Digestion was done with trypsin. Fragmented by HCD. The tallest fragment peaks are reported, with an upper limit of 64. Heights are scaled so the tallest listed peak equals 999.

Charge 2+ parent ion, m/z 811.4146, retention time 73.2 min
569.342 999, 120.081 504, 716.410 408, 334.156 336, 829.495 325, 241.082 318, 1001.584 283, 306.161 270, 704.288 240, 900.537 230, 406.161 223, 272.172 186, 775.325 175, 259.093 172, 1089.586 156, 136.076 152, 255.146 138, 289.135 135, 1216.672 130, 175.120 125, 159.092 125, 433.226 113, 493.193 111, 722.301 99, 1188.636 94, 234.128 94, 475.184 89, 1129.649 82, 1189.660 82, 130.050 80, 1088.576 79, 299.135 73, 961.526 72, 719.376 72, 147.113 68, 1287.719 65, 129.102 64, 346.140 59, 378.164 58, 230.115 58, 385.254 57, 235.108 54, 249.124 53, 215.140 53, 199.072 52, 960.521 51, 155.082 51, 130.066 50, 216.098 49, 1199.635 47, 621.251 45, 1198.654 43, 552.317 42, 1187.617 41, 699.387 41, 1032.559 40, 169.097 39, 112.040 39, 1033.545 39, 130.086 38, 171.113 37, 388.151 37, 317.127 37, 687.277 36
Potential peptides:
- [Acetyl]-SEFSQTALFPSLPR: almost certain
Mods: acetylation on the N-terminus
Molecular formula: C74H112N18O23
Precursor mass error: -0.1 ppm
Bond coverage: 12 of 13
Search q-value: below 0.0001
Neutral mass: 1620.815 Da
Residues the ladder does not order: P10-S11
Ion assignments:
175.120 y1
272.172 y2
385.254 y3
569.342 y5
716.410 y6
829.495 y7
900.537 y8
1001.584 y9
1129.649 y10
1216.672 y11
130.050 b1
259.093 b2
406.161 b3
493.193 b4
621.251 b5
722.301 b6
255.146 y2-NH3
552.317 y5-NH3
699.387 y6-NH3
1198.654 y11-H2O
1199.635 y11-NH3
241.082 b2-H2O
388.151 b3-H2O
475.184 b4-H2O
704.288 b6-H2O
775.325 b7-H2O
378.164 a3
216.098 int(SQ)
230.115 int(QT)
235.108 int(FS)
120.081 immonium F
Probable co-eluting peptide: WFVVGAGAIGC[Carbamidomethyl]ELLK, charge 2, m/z 810.44; its peaks: y1 147.113, b2 334.156, b3 433.226, y6 719.376, y9 960.521, y11 1088.576